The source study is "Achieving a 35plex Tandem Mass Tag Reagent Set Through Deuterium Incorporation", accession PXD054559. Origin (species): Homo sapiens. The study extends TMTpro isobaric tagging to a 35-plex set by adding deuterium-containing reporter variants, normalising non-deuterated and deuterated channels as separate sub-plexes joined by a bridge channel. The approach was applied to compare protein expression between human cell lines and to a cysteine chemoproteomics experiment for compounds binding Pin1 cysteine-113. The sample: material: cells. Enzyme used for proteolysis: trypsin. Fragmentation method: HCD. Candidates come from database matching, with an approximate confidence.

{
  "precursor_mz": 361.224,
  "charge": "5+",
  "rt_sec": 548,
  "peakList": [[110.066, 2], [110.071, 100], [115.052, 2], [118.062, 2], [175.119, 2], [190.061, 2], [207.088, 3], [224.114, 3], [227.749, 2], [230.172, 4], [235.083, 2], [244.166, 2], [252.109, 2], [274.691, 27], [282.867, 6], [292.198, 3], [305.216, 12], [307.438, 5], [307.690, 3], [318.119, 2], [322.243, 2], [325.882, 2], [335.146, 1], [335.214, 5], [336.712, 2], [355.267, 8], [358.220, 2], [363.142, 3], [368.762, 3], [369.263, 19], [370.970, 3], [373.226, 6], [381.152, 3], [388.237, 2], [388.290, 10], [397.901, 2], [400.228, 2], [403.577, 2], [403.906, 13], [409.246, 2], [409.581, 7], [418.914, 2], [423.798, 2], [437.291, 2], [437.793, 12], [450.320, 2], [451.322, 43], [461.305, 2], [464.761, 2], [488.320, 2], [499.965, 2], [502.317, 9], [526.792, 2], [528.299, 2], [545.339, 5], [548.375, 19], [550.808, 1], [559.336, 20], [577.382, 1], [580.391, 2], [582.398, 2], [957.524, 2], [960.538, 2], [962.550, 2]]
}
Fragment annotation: 451.322 = y1; 548.375 = y2; 274.691 = y2(2+); 464.761 = y5(2+); 369.263 = b1(2+); 437.793 = b2(2+); 292.198 = b2(3+); 502.317 = b3(2+); 335.214 = b3(3+); 559.336 = b4(2+); 373.226 = b4(3+); 418.914 = b5(3+); 224.114 = NH-CO internal; 252.109 = NH internal; 363.142 = HEN-H2O internal; 381.152 = HEN internal; 110.071 = H immonium; 305.216 = tag ion
Top hit: [+304.2071]-K[+304.2071]HENHPK[+304.2071] - highly likely, 90%
Modifications: a TMTpro tag on the N-terminus, a TMTpro tag on K1 and a TMTpro tag on K7; Matched intensity: 69%; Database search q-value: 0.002; From protein: Nucleobindin-2 (NUCB2, P80303); Position in protein: 213-219; Measured neutral mass: 1801.084 Da